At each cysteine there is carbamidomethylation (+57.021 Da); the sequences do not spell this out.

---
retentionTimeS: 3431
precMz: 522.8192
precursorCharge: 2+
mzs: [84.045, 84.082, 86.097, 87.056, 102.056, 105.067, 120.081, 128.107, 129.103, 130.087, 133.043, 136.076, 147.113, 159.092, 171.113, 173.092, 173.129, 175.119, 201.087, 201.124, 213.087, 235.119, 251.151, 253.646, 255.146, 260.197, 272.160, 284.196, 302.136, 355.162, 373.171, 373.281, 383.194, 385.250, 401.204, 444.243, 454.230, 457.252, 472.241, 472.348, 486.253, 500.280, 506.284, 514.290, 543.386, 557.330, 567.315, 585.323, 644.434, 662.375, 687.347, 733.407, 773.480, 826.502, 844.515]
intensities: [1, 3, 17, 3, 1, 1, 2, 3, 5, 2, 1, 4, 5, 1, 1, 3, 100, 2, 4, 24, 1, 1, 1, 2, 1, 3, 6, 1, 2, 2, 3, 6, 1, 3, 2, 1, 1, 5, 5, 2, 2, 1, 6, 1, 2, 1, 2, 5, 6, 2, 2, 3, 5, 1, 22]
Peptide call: SIAETAVLIK 0.99
Elemental formula: C47H85N11O15; Matched intensity: 78%
Peak assignments: a2 = 173.129, b2 = 201.124, y8 = 844.515, imm L/I = 86.097, y3 = 373.281, b3 = 272.160, y6 = 644.434, y1 = 147.113, y1-H2O = 129.103, y7 = 773.480, internal-AE = 201.087, y2 = 260.197, internal-AETA = 373.171, imm K-NH3 = 84.082, internal-TA = 173.092, b4 = 401.204, y5 = 543.386, y4 = 472.348, y1-NH3 = 130.087, internal-AET = 302.136, y8-H2O = 826.502, internal-AVL = 284.196, imm E-H2O = 84.045, imm E = 102.056, internal-AV = 171.113, b4-H2O = 383.194

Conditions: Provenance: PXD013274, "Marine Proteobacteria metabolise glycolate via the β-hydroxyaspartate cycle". The sample comes from Paracoccus denitrificans PD1222. Sample details: strain: PD1222; material: cells; time: mid-exponential phase; extract: SDS lysate, tryptic peptides (SP3). The proteins underwent trypsin digestion. Acquisition was done on Q Exactive.